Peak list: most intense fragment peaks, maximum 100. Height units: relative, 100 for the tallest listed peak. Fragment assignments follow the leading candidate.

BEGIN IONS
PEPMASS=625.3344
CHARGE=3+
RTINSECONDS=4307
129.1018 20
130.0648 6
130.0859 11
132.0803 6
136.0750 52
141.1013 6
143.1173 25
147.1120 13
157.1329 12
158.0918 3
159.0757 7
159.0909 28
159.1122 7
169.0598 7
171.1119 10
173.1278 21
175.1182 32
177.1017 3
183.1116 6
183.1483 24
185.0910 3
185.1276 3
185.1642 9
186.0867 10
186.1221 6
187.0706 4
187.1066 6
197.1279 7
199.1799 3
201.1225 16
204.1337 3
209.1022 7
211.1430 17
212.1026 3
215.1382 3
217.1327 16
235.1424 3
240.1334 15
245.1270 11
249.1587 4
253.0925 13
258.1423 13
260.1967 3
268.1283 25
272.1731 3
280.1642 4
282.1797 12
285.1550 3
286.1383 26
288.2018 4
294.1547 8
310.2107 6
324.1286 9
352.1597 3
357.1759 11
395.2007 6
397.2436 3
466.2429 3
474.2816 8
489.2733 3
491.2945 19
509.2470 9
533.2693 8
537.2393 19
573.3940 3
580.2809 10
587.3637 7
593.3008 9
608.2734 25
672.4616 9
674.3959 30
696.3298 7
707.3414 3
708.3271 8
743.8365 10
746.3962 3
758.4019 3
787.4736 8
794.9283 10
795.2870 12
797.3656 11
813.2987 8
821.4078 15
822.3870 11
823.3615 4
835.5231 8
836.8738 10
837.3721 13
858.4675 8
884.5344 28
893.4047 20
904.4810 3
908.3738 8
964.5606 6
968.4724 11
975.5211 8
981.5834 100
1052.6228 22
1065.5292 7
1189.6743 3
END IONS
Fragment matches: y1 (175.12); y2 (288.20); y3 (474.28); y4 (587.36); y5 (674.40); y6 (787.47); y7 (884.53); y8 (981.58); y8(2+) (491.29); y9 (1052.62); y10 (1189.67); y14(2+) (794.93); b2 (187.07); b3 (286.14); b4 (357.18); b9 (893.40); y1-17 (158.09); y8-17 (964.56); b2-18 (169.06); b3-18 (268.13); a2 (159.08); a3 (258.14); internal VAN (285.16); internal DHA (324.13); internal VDH (352.16); imm. W (159.09)
Matches: {"(+27.99)-ASVANVDHAPPLSIWLR": "fairly high"}
PTMs: formylation on the N-terminus; Calculated mass: 1872.9846 Da; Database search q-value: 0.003; Order not shown by the fragments: A1-S2, N5-D7

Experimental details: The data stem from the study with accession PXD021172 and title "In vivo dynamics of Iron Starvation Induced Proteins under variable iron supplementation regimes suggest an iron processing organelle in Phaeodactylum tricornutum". The sample analysed here came from Phaeodactylum tricornutum. The enzyme used for digestion was trypsin. For these measurements the instrument was Q Exactive Plus.